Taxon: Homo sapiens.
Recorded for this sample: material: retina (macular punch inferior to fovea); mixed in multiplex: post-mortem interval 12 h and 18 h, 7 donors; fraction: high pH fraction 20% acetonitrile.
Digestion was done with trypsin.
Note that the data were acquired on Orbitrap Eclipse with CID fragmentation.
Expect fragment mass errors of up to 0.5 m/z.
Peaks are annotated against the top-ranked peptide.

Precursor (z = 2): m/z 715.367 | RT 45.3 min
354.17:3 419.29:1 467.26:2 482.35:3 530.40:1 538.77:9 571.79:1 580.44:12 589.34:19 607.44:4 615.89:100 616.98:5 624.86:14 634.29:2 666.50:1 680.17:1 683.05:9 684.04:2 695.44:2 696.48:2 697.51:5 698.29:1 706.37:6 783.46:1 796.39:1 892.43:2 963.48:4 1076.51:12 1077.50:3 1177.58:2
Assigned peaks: 354.17 is y3; 467.26 is y4; 419.29 is b1; 892.43 is b6; 963.48 is b7; 1076.51 is b8; 1177.58 is b9; 706.37 is precursor-H2O++; 1077.50 is b8 isotope
Possible sequences:
- [TMTpro]-NSQSGNALTAY (0.99)
Calculated mass: 1428.7170 Da | Bonds covered: 5 of 10 | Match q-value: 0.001 | Protein match: Protein FAM210A (FAM210A, Q96ND0) | Species: Homo sapiens | Observed mass: 1428.719 Da